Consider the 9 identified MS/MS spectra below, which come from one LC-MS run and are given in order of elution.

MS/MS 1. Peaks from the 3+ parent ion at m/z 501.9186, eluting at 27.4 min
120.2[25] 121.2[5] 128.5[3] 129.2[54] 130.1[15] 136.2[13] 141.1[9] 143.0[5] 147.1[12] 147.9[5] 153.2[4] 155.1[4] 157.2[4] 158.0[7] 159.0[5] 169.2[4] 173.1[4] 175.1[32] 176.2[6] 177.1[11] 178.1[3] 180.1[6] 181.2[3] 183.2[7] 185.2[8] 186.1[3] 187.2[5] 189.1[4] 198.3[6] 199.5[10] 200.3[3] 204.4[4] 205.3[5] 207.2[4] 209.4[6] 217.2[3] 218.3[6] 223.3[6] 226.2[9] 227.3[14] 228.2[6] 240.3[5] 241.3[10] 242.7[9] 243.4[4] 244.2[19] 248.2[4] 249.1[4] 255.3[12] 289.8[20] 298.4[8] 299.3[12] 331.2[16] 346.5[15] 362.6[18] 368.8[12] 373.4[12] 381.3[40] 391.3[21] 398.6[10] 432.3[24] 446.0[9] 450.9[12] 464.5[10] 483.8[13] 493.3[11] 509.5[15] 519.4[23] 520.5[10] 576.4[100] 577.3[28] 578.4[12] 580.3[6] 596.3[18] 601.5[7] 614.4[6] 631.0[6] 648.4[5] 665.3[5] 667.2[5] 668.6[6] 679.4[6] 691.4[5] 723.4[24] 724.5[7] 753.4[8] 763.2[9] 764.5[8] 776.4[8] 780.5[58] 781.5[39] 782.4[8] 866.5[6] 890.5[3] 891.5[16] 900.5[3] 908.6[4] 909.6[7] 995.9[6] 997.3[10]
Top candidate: SRHQSQGFGSTGVR (confident, 99%)
Assignments:
120.2 → Imm-F
175.1 → y1
226.2 → b2-H2O
244.2 → b2
255.3 → b4++
331.2 → y3
362.6 → b6++ or y7++
381.3 → b3
432.3 → y4
493.3 → b9++
519.4 → y5
520.5 → y5 isotope
576.4 → y6
577.3 → y6 isotope
596.3 → b5
631.0 → y12++
665.3 → b13++
723.4 → y7
780.5 → y8
891.5 → y9-NH3
908.6 → y9

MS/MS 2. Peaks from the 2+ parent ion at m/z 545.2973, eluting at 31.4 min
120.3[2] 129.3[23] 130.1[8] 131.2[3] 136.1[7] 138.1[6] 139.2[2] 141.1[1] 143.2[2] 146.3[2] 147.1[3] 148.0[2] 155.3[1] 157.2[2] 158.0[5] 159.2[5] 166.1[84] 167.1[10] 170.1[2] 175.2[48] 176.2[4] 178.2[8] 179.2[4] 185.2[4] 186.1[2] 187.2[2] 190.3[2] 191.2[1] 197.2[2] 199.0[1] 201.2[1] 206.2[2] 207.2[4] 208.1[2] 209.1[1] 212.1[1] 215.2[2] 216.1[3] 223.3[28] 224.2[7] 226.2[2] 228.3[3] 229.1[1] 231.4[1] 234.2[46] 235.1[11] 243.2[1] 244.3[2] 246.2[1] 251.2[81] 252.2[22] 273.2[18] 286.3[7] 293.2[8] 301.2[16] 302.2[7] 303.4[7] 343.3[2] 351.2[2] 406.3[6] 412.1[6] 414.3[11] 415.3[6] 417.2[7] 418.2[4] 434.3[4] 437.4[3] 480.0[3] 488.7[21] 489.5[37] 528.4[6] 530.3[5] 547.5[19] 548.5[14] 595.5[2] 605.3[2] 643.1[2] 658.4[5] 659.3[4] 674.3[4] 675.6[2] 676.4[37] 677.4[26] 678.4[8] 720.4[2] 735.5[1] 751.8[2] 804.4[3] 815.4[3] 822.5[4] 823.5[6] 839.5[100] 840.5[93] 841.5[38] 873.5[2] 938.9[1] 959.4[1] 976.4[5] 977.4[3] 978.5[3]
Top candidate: IHYEIMKR (confident, 99%)
Assignments:
136.1 → Imm-Y
157.2 → y1-H2O
175.2 → y1
223.3 → a2
251.2 → b2
286.3 → y2-NH3
303.4 → y2
414.3 → b3
434.3 → y3
488.7 → y7++
547.5 → y4
658.4 → y5-H2O
676.4 → y5
839.5 → y6

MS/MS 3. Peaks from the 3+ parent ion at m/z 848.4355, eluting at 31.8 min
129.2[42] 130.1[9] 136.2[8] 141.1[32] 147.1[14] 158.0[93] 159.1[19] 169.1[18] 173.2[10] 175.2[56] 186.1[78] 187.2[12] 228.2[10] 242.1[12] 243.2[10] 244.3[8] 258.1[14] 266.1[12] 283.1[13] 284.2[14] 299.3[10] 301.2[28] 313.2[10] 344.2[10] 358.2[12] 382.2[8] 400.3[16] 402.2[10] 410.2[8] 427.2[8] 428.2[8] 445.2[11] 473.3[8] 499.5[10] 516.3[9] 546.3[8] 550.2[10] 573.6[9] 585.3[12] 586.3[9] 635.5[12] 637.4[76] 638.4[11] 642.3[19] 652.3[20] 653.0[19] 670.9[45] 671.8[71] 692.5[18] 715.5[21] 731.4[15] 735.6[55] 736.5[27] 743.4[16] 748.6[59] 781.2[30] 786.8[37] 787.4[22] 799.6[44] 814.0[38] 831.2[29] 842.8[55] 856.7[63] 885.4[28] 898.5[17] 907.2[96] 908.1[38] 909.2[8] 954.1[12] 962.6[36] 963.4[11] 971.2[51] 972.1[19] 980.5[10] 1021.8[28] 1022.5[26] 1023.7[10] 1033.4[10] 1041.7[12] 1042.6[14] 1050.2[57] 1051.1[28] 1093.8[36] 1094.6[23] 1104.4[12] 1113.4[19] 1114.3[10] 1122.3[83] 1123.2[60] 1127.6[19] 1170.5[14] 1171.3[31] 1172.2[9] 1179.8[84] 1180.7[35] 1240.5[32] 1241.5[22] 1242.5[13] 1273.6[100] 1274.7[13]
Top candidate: NADGSGTQTNKEGGQTVIIRNVQR (confident, 99%)
Assignments:
158.0 → a2
169.1 → b2-NH3
175.2 → y1
186.1 → b2
283.1 → b3-H2O
301.2 → b3
358.2 → b4
402.2 → y3
427.2 → b5-H2O
445.2 → b5
516.3 → y4
585.3 → b7-H2O
670.9 → y12++
731.4 → b8
735.6 → y13++
748.6 → y21+++
786.8 → y22+++
799.6 → y14++
842.8 → parent-H2O+++
856.7 → y15++
898.5 → y7
907.2 → y16++
971.2 → y17++
1021.8 → y18++
1050.2 → y19++
1093.8 → y20++
1122.3 → y21++
1179.8 → y22++

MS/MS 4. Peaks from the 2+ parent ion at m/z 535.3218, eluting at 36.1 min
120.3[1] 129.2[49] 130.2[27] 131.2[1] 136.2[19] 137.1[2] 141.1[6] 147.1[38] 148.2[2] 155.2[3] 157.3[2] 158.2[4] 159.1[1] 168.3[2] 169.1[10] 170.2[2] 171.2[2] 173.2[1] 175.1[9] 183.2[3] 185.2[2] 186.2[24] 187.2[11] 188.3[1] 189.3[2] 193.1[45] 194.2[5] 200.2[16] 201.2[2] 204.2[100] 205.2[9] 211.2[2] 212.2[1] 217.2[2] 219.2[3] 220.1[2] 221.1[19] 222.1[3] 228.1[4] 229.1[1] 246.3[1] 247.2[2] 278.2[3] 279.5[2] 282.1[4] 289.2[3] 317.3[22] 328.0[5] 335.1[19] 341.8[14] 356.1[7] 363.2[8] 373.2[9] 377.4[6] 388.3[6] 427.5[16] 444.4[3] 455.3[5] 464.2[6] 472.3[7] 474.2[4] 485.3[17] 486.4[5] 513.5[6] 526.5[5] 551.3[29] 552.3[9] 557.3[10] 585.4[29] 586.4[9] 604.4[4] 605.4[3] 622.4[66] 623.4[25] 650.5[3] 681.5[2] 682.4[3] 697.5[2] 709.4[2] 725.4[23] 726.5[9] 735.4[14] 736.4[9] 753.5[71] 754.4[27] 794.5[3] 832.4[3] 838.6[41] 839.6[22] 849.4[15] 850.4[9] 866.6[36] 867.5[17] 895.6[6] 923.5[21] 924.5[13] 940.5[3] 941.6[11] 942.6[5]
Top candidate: TDRVLPALGK (confident, 99%)
Assignments:
129.2 → y1-H2O
147.1 → y1
186.2 → y2-H2O
189.3 → a2
204.2 → y2
317.3 → y3
341.8 → b6++
356.1 → b3-NH3
373.2 → b3
388.3 → y4
427.5 → y8++
444.4 → a4
455.3 → b4-NH3
472.3 → b4
485.3 → y5
486.4 → y5 isotope
557.3 → a5
585.4 → b5
586.4 → b5 isotope
682.4 → b6
697.5 → y7
725.4 → a7
735.4 → b7-H2O
753.5 → b7
754.4 → b7 isotope
849.4 → b8-NH3
850.4 → b8-NH3 isotope
866.6 → b8
867.5 → b8 isotope
895.6 → a9
923.5 → b9
924.5 → b9 isotope

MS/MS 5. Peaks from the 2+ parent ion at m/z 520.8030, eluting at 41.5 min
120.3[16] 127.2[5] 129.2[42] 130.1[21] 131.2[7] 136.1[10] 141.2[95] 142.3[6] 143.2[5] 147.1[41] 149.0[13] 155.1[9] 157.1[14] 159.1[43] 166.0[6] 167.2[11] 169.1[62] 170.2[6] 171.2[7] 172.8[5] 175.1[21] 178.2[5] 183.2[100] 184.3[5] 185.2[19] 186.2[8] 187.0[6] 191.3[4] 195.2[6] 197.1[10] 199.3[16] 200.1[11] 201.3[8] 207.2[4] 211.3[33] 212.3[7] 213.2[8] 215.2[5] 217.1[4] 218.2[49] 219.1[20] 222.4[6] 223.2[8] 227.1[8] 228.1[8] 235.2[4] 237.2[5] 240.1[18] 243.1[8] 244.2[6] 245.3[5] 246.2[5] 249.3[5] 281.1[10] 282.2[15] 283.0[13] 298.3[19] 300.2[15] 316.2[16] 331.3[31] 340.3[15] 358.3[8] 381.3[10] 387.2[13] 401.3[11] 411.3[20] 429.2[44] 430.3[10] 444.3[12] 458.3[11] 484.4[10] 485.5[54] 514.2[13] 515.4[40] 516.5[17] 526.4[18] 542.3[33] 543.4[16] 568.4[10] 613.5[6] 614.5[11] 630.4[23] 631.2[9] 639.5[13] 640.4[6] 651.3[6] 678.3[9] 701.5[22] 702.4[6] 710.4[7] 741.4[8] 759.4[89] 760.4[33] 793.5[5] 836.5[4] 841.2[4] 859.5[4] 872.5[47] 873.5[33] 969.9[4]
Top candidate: APIEDALIAK (confident, 99%)
Assignments:
129.2 → y1-H2O
141.2 → a2
147.1 → y1
169.1 → b2
218.2 → y2
282.2 → b3
331.3 → y3
411.3 → b4
444.3 → y4
485.5 → y9++
515.4 → y5
516.5 → y5 isotope
526.4 → b5
613.5 → y6-NH3
630.4 → y6
631.2 → y6 isotope
710.4 → b7
741.4 → y7-H2O
759.4 → y7
760.4 → y7 isotope
872.5 → y8
873.5 → y8 isotope

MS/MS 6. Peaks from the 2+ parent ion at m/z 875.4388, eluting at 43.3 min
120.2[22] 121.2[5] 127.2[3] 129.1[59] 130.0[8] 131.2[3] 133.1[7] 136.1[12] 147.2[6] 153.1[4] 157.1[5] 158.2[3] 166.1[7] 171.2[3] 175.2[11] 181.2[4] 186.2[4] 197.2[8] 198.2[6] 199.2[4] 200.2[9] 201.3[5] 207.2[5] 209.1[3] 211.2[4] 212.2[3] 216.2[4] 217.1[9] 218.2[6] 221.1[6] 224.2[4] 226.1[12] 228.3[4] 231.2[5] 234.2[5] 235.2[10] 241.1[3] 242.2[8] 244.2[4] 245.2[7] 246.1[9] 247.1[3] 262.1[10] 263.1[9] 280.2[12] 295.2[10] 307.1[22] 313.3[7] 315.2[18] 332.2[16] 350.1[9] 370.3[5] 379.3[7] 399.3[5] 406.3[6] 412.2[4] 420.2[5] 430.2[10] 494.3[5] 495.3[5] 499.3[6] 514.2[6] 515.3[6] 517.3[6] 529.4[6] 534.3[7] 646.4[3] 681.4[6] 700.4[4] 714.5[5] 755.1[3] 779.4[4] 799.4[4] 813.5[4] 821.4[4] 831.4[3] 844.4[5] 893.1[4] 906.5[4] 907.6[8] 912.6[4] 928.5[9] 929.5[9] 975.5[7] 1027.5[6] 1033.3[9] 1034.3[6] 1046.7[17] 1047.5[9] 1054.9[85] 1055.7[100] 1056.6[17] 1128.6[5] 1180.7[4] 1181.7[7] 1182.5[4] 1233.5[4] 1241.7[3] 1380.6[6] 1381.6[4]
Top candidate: KIKFEEMYFNLC(+57.02)K (fairly confident, 90%)
Assignments:
120.2 → Imm-F
129.1 → y1-H2O
136.1 → Imm-Y
147.2 → y1
224.2 → b2-H2O
242.2 → b2
307.1 → y2
370.3 → b3
420.2 → y3
499.3 → b4-H2O
517.3 → b4
534.3 → y4
646.4 → b5
681.4 → y5
844.4 → y6
906.5 → b7
975.5 → y7
1233.5 → y9
1380.6 → y10
1381.6 → y10 isotope

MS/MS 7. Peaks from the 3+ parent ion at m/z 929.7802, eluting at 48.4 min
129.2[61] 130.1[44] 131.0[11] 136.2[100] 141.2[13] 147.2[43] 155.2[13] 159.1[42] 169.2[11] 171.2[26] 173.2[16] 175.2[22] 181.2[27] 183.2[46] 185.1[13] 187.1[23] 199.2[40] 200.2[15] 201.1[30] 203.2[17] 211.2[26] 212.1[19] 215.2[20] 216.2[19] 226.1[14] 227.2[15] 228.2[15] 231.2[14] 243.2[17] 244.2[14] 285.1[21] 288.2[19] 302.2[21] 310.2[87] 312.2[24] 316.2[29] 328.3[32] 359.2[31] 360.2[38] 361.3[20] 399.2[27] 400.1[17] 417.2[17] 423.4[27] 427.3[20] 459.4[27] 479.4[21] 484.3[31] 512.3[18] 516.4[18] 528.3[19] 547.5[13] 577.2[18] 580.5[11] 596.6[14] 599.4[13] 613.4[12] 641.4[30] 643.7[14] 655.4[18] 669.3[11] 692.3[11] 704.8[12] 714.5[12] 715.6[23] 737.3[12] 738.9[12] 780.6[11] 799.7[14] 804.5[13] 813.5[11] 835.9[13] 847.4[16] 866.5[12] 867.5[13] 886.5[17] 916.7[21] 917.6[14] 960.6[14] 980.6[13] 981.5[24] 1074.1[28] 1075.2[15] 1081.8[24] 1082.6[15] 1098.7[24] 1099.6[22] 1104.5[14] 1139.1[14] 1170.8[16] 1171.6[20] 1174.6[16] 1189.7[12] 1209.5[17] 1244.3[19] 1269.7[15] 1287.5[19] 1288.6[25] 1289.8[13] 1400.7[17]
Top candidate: LPTEAEWEYAAAADVGQREYNIYK (confident, 99%)
Assignments:
129.2 → y1-H2O
136.2 → Imm-Y
147.2 → y1
159.1 → Imm-W
183.2 → a2
211.2 → b2
310.2 → y2
312.2 → b3
423.4 → y3
484.3 → a5
512.3 → b5
613.4 → a6
641.4 → b6
799.7 → y14++
916.7 → y16++
1074.1 → y18++
1170.8 → y9
1269.7 → y10

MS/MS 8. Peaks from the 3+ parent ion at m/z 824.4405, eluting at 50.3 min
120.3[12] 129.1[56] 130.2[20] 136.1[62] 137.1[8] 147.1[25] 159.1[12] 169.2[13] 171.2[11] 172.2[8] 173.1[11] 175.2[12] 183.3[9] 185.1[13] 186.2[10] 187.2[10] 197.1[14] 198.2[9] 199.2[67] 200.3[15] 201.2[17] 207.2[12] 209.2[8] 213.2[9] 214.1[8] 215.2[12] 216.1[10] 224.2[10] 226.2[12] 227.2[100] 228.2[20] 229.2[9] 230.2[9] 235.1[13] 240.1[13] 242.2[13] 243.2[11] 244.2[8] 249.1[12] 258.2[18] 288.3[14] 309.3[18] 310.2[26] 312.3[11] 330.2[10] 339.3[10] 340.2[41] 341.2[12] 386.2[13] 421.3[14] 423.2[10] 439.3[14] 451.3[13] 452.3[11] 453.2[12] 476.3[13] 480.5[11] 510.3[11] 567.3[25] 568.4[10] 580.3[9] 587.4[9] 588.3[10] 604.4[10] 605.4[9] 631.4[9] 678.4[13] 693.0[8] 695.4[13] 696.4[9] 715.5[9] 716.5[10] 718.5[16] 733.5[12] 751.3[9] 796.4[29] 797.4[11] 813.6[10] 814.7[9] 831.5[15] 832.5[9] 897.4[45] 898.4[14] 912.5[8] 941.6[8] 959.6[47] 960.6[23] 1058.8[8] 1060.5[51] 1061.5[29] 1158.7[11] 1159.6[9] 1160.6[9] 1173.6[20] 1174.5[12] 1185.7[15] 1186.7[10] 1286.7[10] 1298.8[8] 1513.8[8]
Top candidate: LLEKFSIQPELLYTTQGAEYK (confident, 99%)
Source protein: Outer membrane protein beta-barrel domain-containing protein (BB050_02377, A0AAC9D0F6)
Assignments:
129.1 → y1-H2O
136.1 → Imm-Y
147.1 → y1
199.2 → a2
209.2 → b2-H2O
227.2 → b2
310.2 → y2
439.3 → y3
480.5 → b8++
510.3 → y4
567.3 → y5
568.4 → y5 isotope
587.4 → y10++
631.4 → b5
695.4 → y6
718.5 → b6
796.4 → y7
797.4 → y7 isotope
831.5 → b7
832.5 → b7 isotope
897.4 → y8
898.4 → y8 isotope
941.6 → b8-H2O
959.6 → b8
960.6 → b8 isotope
1058.8 → y18++
1060.5 → y9
1061.5 → y9 isotope
1173.6 → y10
1174.5 → y10 isotope
1185.7 → b10
1186.7 → b10 isotope
1286.7 → y11
1298.8 → b11

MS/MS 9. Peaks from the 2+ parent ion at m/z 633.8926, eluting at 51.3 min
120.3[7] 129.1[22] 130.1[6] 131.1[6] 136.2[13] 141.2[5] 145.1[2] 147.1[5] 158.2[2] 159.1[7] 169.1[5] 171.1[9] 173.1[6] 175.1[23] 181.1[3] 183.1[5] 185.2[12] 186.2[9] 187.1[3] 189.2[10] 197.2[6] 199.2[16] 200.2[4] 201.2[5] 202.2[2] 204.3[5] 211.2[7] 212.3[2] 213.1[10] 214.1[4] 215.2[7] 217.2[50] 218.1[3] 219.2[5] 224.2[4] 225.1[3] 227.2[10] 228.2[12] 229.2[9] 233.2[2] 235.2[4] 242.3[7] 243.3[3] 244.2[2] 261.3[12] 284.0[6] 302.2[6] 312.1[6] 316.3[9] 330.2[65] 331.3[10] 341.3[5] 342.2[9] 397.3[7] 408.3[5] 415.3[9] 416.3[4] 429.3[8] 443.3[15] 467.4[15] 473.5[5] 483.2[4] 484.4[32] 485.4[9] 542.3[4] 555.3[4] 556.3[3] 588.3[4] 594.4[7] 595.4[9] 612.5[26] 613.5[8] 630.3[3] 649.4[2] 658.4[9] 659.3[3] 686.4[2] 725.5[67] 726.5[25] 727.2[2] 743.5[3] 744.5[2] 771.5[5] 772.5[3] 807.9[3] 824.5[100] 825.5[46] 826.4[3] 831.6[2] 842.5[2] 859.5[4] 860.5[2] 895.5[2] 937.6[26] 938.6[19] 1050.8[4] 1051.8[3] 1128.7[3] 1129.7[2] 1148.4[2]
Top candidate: TDLIVVQPLIR (confident, 99%)
Assignments:
158.2 → y1-NH3
175.1 → y1
189.2 → a2
199.2 → b2-H2O
217.2 → b2
302.2 → a3
312.1 → b3-H2O
330.2 → b3
415.3 → a4
443.3 → b4
542.3 → b5
725.5 → y6
726.5 → y6 isotope
824.5 → y7
825.5 → y7 isotope
937.6 → y8
938.6 → y8 isotope
1050.8 → y9
1051.8 → y9 isotope

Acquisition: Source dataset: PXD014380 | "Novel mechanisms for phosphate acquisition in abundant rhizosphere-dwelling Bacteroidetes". The sample comes from Flavobacterium sp. 316. Cultures in Minimal A medium (glucose) with 1.4 mM or 50 µM KH2PO4, harvested mid-exponential (~18 h); tryptic peptides, nanoLC reversed phase C18 (PepMap), Orbitrap Fusion, HCD with ion trap MS2, label-free quantification (MaxQuant). The sample: strain: DSM2064 (UW101); treatment: phosphate deplete; dose: 50 µM KH2PO4; medium: Minimal A medium with glucose. Digestion: trypsin. Measurements were performed with Orbitrap Fusion ETD as the instrument. Low-resolution MS/MS; allow 0.5 m/z on fragment masses.